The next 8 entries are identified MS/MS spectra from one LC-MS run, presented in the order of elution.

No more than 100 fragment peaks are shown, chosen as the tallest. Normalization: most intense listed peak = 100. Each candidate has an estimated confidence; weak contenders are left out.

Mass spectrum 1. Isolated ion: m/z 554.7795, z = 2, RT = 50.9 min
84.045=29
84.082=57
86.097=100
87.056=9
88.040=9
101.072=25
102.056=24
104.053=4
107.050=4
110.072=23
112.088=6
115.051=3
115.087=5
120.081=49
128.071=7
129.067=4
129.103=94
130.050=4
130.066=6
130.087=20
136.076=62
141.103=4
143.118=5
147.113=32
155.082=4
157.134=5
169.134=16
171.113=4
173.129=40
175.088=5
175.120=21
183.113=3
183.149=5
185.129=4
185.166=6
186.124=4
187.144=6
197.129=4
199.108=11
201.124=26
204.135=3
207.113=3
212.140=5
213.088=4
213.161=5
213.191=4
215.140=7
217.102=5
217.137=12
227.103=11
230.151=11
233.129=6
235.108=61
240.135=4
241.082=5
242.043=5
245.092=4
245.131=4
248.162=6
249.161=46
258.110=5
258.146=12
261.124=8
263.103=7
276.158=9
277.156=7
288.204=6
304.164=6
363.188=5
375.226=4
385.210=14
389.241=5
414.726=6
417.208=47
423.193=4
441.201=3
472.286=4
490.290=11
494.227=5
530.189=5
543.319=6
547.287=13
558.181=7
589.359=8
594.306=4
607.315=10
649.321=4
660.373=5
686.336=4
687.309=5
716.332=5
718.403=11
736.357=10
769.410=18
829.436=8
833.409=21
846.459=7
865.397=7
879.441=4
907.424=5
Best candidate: DFQEVTLEK (confidence 0.99)
Modifications: none
Formula: C49H77N11O18
Bonds covered: 7 of 8
Peak labels:
m/z 86.097: imm L/I
m/z 129.103: y1-H2O
m/z 235.108: a2
m/z 84.082: imm K-NH3
m/z 120.081: imm F
m/z 147.113: y1
m/z 84.045: imm E-H2O
m/z 101.072: imm Q
m/z 102.056: imm E
m/z 833.409: b7
m/z 130.087: y1-NH3
m/z 258.146: y2-H2O
m/z 490.290: y4
m/z 718.403: y6
m/z 276.158: y2
m/z 88.040: a1
m/z 589.359: y5
m/z 829.436: y7-NH3
m/z 263.103: b2
m/z 846.459: y7
m/z 414.726: y7-H2O 2+
m/z 389.241: y3
m/z 245.092: b2-H2O
Probable co-eluting peptide: LMEEIMSEK (2+), giving b2 245.131, y3 363.188, y4 494.227, y5 607.315, y6 736.357, y7 865.397

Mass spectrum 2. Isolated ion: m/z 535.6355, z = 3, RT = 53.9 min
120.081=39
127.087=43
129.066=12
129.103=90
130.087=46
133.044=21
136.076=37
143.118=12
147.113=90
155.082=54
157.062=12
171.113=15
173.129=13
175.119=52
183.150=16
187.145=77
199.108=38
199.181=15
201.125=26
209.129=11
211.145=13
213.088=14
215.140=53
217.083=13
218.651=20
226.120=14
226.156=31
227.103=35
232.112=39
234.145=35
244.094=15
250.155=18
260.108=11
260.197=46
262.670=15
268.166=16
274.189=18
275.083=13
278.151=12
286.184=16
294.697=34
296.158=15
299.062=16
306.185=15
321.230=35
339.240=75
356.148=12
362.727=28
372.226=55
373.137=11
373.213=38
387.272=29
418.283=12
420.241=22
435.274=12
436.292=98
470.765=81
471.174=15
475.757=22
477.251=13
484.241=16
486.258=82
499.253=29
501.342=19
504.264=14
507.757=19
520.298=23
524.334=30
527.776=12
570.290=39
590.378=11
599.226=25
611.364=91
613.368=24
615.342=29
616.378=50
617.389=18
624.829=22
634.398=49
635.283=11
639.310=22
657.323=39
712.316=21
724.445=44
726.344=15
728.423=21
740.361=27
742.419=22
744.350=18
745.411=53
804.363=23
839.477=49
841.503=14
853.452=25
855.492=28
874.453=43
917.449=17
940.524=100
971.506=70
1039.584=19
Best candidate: KPLPPTPEEDQILK (confidence 0.99)
Modifications: none
Formula: C73H121N17O23
Bonds covered: 10 of 13
Peak labels:
m/z 436.292: b4
m/z 129.103: y1-H2O
m/z 147.113: y1
m/z 486.258: y8 2+
m/z 187.145: y3 2+
m/z 339.240: b3
m/z 971.506: y8
m/z 745.411: y6
m/z 634.398: b6
m/z 260.197: y2
m/z 130.087: y1-NH3
m/z 874.453: y7
m/z 373.213: y6 2+
m/z 321.230: b3-H2O
m/z 226.156: b2
m/z 624.829: y11-H2O 2+
m/z 712.316: int PEEDQI
m/z 218.651: b4 2+
m/z 501.342: y4
m/z 471.174: int PEED
m/z 477.251: y8-H2O 2+
m/z 356.148: int PEE
m/z 527.776: y9-H2O 2+
m/z 418.283: b4-H2O
m/z 373.137: int EDQ
m/z 209.129: b2-NH3

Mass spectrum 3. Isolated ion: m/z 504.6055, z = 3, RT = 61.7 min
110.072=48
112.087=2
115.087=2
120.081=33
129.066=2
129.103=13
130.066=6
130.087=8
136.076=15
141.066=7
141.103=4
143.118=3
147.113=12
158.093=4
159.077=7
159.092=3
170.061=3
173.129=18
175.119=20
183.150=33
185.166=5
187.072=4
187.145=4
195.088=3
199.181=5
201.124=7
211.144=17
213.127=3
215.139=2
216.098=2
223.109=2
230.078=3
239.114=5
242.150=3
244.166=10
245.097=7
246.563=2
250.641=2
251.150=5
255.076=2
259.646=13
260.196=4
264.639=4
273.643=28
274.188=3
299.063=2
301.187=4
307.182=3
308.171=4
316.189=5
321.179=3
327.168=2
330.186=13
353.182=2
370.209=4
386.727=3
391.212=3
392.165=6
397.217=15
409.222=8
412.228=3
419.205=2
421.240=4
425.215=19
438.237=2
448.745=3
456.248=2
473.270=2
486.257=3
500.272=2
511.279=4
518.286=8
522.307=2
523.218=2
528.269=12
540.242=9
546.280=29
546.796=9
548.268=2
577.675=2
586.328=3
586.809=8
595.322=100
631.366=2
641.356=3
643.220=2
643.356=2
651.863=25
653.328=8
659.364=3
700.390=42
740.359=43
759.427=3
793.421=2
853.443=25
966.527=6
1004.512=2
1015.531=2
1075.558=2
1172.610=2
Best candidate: HTLGHLLSLDSYR (confidence 0.99)
Modifications: none
Formula: C67H106N20O20
Bonds covered: 9 of 12
Peak labels:
m/z 110.072: imm H
m/z 740.359: y6
m/z 546.280: b5
m/z 273.643: b5 2+
m/z 853.443: y7
m/z 175.119: y1
m/z 425.215: y3
m/z 136.076: imm Y
m/z 330.186: b6 2+
m/z 528.269: b5-H2O
m/z 540.242: y4
m/z 653.328: y5
m/z 409.222: b4
m/z 518.286: a5
m/z 966.527: y8
m/z 239.114: b2
m/z 158.093: y1-NH3
m/z 308.171: int LGH
m/z 421.240: b8-H2O 2+
m/z 264.639: b5-H2O 2+
m/z 391.212: b4-H2O
m/z 321.179: b6-H2O 2+
m/z 641.356: b6-H2O
m/z 386.727: b7 2+
m/z 659.364: b6
m/z 327.168: y5 2+
m/z 523.218: y4-NH3
m/z 631.366: a6
m/z 112.087: imm R-NH3

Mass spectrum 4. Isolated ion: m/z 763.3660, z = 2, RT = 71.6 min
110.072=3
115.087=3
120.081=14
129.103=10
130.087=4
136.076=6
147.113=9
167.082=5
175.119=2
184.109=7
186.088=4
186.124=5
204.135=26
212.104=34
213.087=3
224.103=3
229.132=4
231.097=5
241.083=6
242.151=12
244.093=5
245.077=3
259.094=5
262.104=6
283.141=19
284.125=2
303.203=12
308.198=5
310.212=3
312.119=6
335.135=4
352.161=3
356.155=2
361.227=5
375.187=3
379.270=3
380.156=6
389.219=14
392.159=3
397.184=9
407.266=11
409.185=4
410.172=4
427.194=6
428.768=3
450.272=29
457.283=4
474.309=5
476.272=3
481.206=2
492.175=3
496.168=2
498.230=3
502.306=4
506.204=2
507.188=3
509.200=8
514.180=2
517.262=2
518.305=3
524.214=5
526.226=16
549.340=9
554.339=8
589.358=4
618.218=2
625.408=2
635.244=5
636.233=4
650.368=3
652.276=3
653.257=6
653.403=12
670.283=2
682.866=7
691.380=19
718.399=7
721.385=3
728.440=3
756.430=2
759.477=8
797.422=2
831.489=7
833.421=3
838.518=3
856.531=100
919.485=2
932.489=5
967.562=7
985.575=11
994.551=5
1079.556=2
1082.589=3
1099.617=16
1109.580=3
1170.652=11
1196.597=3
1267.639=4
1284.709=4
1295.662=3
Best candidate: EEASDYLELDTIK (confidence 0.90)
Modifications: none
Formula: C66H104N14O27
Bonds covered: 9 of 12
Peak labels:
m/z 129.103: y1-H2O
m/z 147.113: y1
m/z 718.399: y6
m/z 831.489: y7
m/z 312.119: b3-H2O
m/z 136.076: imm Y
m/z 241.083: b2-H2O
m/z 231.097: a2
m/z 994.551: y8
m/z 259.094: b2
m/z 130.087: y1-NH3
m/z 589.358: y5
m/z 1267.639: y11
m/z 1196.597: y10
m/z 1109.580: y9
m/z 476.272: y4
m/z 514.180: b5-H2O

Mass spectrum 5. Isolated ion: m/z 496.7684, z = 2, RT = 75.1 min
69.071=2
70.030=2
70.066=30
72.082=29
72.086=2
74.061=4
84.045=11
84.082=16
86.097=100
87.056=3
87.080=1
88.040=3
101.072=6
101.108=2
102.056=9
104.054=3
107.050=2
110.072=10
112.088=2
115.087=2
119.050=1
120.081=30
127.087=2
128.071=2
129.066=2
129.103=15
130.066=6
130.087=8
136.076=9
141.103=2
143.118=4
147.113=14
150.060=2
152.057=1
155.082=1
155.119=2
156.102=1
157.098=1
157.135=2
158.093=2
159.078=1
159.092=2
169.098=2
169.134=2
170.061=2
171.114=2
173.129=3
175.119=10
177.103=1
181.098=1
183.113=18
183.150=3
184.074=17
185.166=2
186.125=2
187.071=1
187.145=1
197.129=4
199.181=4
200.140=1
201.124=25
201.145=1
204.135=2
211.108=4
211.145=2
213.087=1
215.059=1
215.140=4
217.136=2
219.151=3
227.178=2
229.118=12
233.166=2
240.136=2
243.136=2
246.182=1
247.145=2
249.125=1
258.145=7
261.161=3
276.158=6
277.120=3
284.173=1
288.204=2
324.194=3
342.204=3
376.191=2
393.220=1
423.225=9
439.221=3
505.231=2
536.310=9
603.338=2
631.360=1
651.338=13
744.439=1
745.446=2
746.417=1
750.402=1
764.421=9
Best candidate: EVLDLFEK (confidence 0.99)
Modifications: none
Formula: C46H73N9O15
Bonds covered: 6 of 7
Peak labels:
m/z 86.097: imm L/I
m/z 120.081: imm F
m/z 72.082: imm V
m/z 201.124: a2
m/z 84.082: imm K-NH3
m/z 129.103: y1-H2O
m/z 147.113: y1
m/z 651.338: y5
m/z 229.118: b2
m/z 84.045: imm E-H2O
m/z 536.310: y4
m/z 764.421: y6
m/z 102.056: a1
m/z 423.225: y3
m/z 130.087: y1-NH3
m/z 258.145: y2-H2O
m/z 276.158: y2
m/z 211.108: b2-H2O
m/z 88.040: imm D
m/z 261.161: int LF
m/z 342.204: b3
m/z 324.194: b3-H2O
m/z 439.221: b4-H2O
m/z 277.120: int FE
m/z 233.166: int LF-CO
m/z 376.191: int DLF
m/z 101.108: imm K
m/z 505.231: int DLFE
m/z 746.417: y6-H2O
m/z 249.125: int FE-CO

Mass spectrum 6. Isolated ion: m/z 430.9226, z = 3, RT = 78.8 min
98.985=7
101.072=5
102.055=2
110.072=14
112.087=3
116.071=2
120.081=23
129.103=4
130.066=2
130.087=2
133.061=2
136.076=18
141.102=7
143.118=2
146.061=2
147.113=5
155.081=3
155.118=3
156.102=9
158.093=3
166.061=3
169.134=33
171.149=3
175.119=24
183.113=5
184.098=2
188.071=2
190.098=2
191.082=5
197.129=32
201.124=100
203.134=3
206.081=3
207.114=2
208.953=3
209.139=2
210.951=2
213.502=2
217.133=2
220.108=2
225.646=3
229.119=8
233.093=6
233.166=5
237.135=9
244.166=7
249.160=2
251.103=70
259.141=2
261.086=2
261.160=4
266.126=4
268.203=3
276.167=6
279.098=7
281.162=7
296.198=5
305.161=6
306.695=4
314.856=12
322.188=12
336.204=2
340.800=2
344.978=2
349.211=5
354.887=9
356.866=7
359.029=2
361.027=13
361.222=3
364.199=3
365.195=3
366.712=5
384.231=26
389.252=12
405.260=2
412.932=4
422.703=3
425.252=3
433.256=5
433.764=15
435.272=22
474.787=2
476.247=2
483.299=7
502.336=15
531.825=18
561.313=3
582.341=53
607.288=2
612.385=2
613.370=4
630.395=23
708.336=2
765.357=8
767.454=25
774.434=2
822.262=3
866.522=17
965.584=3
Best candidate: DIPVVHQLLTR (confidence 0.99)
Modifications: none
Formula: C58H99N17O16
Bonds covered: 9 of 10
Peak labels:
m/z 201.124: a2
m/z 384.231: y6 2+
m/z 767.454: y6
m/z 175.119: y1
m/z 630.395: y5
m/z 531.825: y9 2+
m/z 866.522: y7
m/z 433.764: y7 2+
m/z 502.336: y4
m/z 110.072: imm H
m/z 389.252: y3
m/z 354.887: y9 3+
m/z 229.119: b2
m/z 483.299: y8 2+
m/z 276.167: y2
m/z 296.198: int PVV
m/z 101.072: imm Q
m/z 433.256: int PVVH
m/z 306.695: y5-H2O 2+
m/z 613.370: y5-NH3
m/z 158.093: y1-NH3
m/z 365.195: int VHQ
m/z 425.252: parent-NH3 3+
m/z 561.313: int PVVHQ
m/z 112.087: imm R-NH3
m/z 965.584: y8
m/z 336.204: int VVH
m/z 259.141: y2-NH3
m/z 612.385: y5-H2O
m/z 474.787: y8-NH3 2+

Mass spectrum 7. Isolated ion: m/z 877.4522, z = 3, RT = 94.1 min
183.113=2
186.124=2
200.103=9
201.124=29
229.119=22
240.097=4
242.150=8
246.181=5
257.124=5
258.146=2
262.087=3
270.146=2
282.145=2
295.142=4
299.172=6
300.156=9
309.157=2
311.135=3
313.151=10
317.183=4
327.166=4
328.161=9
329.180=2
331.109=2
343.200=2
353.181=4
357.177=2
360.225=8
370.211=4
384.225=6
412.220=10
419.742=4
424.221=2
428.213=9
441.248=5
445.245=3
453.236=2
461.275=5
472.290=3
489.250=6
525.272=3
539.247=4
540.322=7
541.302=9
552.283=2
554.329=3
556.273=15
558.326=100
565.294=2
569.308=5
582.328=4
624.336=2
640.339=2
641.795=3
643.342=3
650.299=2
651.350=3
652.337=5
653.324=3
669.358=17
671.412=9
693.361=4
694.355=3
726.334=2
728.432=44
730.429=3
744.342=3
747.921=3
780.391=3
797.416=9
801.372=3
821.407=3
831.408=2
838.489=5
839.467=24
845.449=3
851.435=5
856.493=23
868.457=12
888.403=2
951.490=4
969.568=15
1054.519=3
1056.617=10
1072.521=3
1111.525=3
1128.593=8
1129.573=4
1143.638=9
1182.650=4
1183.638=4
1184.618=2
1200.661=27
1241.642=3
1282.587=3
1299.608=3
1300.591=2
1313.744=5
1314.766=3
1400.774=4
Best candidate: DIAQQLQATC(cam)TSLGSSIQGLPTNVK (confidence 0.99)
Modifications: carbamidomethylation on C10
Formula: C110H188N32O40S
Bonds covered: 19 of 24
Peak labels:
m/z 558.326: y5
m/z 728.432: y7
m/z 201.124: a2
m/z 1200.661: y12
m/z 839.467: y8-NH3
m/z 856.493: y8
m/z 229.119: b2
m/z 669.358: b6
m/z 969.568: y9
m/z 556.273: b5
m/z 868.457: b8
m/z 412.220: int PTNV
m/z 313.151: int PTN
m/z 300.156: b3
m/z 1143.638: y11
m/z 200.103: int AQ
m/z 797.416: b7
m/z 671.412: y6
m/z 428.213: b4
m/z 328.161: int AQQ
m/z 541.302: y5-NH3
m/z 242.150: int QL
m/z 360.225: y3
m/z 299.172: int IQG
m/z 257.124: int QQ
m/z 652.337: b6-NH3
m/z 246.181: y2
m/z 461.275: y4
m/z 1313.744: y13
m/z 441.248: int IAQQ
m/z 370.211: int QQL
m/z 1400.774: y14
m/z 951.490: b9-H2O
m/z 1183.638: y12-NH3
m/z 295.142: int PTN-H2O
m/z 539.247: b5-NH3
m/z 419.742: y8-H2O 2+
m/z 1182.650: y12-H2O
m/z 780.391: b7-NH3
m/z 1299.608: b12-H2O
m/z 262.087: int TC(cam)
m/z 651.350: b6-H2O
m/z 1111.525: b10-H2O
m/z 282.145: b3-H2O
m/z 1300.591: b12-NH3
m/z 258.146: int SLG
m/z 343.200: y3-NH3
m/z 329.180: int SIQ

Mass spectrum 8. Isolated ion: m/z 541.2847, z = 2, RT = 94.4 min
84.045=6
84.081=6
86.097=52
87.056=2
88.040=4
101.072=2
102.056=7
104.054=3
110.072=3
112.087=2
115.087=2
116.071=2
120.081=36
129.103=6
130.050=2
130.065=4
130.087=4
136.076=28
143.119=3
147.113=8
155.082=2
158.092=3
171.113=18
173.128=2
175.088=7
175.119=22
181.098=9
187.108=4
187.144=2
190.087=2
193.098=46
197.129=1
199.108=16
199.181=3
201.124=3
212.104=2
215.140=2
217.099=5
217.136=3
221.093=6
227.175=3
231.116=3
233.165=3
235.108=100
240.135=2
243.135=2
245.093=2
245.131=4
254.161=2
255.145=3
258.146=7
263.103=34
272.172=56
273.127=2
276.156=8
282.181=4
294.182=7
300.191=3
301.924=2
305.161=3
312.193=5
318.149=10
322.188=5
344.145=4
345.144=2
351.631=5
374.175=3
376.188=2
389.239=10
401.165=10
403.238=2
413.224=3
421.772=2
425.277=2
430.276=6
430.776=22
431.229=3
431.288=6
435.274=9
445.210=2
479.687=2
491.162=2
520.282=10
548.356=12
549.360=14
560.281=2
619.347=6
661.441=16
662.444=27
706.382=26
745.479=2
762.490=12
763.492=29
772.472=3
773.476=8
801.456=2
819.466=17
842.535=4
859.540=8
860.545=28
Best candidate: DFLSVMLEK (confidence 0.99)
Modifications: none
Formula: C49H80N10O15S
Bonds covered: 7 of 8
Peak labels:
m/z 235.108: a2
m/z 86.097: imm L/I
m/z 120.081: imm F
m/z 263.103: b2
m/z 706.382: y6
m/z 819.466: y7
m/z 389.239: y3
m/z 520.282: y4
m/z 318.149: int SVM
m/z 147.113: y1
m/z 276.156: y2
m/z 258.146: y2-H2O
m/z 102.056: imm E
m/z 84.045: imm E-H2O
m/z 129.103: y1-H2O
m/z 84.081: imm K-NH3
m/z 619.347: y5
m/z 130.087: y1-NH3
m/z 88.040: a1
m/z 282.181: int LSV-H2O
m/z 300.191: int LSV
m/z 104.054: imm M
m/z 374.175: int MLE
m/z 245.093: b2-H2O
m/z 801.456: y7-H2O
m/z 376.188: b3
m/z 445.210: b4-H2O

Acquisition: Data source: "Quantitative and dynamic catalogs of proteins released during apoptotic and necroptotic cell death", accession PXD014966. The specimen is from Homo sapiens. Recorded for this sample: time: 3 h; method: label-free. For digestion, trypsin was used. Fragmentation by HCD.